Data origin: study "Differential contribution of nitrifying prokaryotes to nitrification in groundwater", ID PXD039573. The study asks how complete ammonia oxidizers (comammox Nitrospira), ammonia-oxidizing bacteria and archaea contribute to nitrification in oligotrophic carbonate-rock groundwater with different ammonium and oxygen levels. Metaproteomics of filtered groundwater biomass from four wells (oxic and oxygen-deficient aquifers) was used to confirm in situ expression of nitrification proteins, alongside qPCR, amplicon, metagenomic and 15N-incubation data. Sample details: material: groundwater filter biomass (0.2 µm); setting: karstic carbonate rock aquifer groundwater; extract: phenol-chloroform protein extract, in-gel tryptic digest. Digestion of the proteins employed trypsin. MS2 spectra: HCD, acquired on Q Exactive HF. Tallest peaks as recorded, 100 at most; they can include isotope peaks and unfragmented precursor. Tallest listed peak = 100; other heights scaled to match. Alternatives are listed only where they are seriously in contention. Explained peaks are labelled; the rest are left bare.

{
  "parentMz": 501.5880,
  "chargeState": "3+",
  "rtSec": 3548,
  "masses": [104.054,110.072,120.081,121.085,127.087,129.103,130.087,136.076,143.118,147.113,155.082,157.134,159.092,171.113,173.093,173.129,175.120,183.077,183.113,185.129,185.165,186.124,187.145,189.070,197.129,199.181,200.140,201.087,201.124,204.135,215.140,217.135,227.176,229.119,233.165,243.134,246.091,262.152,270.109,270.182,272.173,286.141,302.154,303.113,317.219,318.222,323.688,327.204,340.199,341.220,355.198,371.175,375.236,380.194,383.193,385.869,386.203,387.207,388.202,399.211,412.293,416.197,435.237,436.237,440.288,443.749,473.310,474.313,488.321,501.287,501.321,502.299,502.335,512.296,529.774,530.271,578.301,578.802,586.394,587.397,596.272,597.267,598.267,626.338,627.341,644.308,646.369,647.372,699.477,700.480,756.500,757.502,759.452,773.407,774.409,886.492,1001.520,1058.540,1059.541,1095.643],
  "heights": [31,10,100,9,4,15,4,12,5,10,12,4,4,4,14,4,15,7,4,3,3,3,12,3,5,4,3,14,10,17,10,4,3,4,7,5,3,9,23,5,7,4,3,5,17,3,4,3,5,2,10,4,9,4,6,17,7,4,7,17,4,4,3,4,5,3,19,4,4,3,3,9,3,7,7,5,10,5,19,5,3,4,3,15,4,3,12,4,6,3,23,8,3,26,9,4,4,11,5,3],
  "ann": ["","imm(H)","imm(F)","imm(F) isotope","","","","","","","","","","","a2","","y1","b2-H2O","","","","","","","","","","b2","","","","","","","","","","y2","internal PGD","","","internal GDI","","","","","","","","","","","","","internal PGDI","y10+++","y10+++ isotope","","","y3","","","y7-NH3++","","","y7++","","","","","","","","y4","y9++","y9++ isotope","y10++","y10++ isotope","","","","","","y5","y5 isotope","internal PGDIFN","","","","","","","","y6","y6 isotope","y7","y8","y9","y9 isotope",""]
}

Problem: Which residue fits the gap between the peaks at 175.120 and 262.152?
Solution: The interval measures 87.032 and matches serine (S), residue mass 87.032.

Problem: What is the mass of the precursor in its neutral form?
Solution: 1501.742 Da, from (m/z − 1.00728) × 3.

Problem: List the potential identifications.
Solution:
1. EAFPGDIFNLHSR [99%]
Apparently also in the isolation window: GGMGLLGVIGK [z=2] - 147.113 (y1) | 204.135 (y2) | 246.091 (b3) | 303.113 (b4) | 317.219 (y3) | 416.197 (b5) | 473.310 (y5) | 586.394 (y6) | 699.477 (y7) | 756.500 (y8)